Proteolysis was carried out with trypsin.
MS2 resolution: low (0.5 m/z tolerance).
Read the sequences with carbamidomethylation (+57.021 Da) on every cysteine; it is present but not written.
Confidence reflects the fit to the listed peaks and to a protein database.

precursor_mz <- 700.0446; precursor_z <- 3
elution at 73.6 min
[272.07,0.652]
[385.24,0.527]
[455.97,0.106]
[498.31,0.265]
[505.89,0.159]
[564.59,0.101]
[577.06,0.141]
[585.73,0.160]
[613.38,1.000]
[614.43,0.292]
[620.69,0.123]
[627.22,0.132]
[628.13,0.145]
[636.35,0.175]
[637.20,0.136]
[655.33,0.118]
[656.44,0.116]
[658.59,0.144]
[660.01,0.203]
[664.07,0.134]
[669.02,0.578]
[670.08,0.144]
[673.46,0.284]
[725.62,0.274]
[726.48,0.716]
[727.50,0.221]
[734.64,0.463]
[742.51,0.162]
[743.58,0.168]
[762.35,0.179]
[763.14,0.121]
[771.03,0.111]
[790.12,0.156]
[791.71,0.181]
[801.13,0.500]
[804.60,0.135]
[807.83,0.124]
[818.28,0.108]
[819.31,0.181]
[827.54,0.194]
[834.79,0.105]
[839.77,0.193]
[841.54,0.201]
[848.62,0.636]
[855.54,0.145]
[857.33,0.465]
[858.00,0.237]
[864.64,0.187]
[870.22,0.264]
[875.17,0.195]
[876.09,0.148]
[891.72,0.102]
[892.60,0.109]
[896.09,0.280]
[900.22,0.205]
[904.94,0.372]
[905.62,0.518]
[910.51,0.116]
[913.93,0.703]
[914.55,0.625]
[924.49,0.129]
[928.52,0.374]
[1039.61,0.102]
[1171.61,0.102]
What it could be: none found